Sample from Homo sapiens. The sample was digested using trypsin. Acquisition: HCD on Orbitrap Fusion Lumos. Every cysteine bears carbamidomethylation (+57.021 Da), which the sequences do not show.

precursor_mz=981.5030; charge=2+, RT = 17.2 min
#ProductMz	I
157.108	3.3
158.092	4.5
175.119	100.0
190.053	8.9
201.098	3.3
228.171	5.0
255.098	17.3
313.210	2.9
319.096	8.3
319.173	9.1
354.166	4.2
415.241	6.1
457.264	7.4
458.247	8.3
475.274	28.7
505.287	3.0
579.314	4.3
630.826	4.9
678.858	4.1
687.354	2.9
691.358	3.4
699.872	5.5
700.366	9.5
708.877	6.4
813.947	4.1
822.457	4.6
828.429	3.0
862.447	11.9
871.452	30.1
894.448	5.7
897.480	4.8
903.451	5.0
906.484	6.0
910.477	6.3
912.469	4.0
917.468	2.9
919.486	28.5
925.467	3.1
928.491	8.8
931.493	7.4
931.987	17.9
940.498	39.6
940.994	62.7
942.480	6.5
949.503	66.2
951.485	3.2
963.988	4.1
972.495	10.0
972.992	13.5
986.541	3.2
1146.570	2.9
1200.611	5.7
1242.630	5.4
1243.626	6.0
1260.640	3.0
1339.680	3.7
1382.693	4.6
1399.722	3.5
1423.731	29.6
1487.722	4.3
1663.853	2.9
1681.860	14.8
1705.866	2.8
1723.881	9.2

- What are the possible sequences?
  [Acetyl]-M[Oxidation]EVKPPPGRPQPDSGRR, very high, 99%

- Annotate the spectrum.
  {"y1-H2O+": 157.11, "y1-NH3+": 158.09, "y1+": 175.12, "b1+": 190.05, "b2-CH4SO+": 255.10, "y2-H2O+": 313.21, "b2+": 319.10, "b3-CH4SO+": 354.17, "y4-H2O+": 457.26, "y4-NH3+": 458.25, "y4+": 475.27, "internal PPPGR": 505.29, "b5-CH4SO+": 579.31, "y6+": 687.35, "y13-H2O++": 699.87, "y13-NH3++": 700.37, "y13++": 708.88, "y15-NH3++": 813.95, "y15++": 822.46, "y8+": 912.47, "prec-CH4SO++": 949.50, "prec-H2O++": 972.50, "prec-NH3++": 972.99, "b9-CH4SO+": 986.54, "y13-NH3+": 1399.72, "b13-CH4SO+": 1423.73, "b13+": 1487.72, "b16-CH4SO+": 1723.88}

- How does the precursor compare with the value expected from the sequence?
  Calc. m/z 981.5023, error +0.7 ppm.